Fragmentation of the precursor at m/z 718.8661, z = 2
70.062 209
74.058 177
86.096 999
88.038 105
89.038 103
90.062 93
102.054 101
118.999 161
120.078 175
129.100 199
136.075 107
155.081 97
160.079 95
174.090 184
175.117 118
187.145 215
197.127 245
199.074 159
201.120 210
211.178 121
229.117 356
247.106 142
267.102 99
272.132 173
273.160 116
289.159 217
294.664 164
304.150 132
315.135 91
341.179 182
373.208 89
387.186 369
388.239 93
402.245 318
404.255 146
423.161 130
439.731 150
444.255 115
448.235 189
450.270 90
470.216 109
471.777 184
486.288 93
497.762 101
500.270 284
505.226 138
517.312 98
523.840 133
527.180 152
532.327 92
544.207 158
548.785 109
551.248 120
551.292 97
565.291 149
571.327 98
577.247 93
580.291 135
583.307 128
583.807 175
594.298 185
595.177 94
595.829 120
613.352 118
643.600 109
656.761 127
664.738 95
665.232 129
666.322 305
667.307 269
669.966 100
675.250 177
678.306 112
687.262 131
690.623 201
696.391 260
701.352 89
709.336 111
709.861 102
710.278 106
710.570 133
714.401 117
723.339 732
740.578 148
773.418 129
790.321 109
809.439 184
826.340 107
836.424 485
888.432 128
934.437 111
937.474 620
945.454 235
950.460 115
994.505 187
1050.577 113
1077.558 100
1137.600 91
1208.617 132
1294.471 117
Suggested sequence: LDASLTLGDYVNR - 90%
Mods: none
Formula: C62H101N17O22
Monoisotopic mass: 1435.7307 Da
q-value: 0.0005
Taxon: Haloferax mediterranei
Precursor neutral mass: 1435.718 Da
Order not fixed by the main ion series: L1-D2, Y10-V11
Annotated peaks: 86.096 imm(L/I) | 88.038 imm(D) | 136.075 imm(Y) | 175.117 y1 | 201.120 a2 | 229.117 b2 | 272.132 y2-NH3 | 289.159 y2 | 373.208 internal ASLT | 387.186 b4 | 500.270 b5 | 551.292 y4 | 583.307 b6-H2O | 666.322 y5 | 696.391 b7-H2O | 709.861 prec-H2O 2+ | 714.401 b7 | 723.339 y6 | 836.424 y7 | 937.474 y8 | 1137.600 y10 | 1208.617 y11

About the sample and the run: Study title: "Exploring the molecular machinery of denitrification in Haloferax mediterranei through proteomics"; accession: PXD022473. The sample comes from Haloferax mediterranei ATCC 33500. Sample conditions: strain: R-4 (ATCC 33500); material: membrane fraction (detergent micelles); genotype: wild type; treatment: anaerobic with 50 mM nitrate (denitrifying); time: 6 days anaerobic incubation; medium: 20% salt water with 0.5% yeast extract; extract: Triton X-100 solubilised membrane proteins; method: reversed-phase peptide LC, positive ESI QTOF, Auto MS/MS. Protease: trypsin. Precursors were fragmented using CID.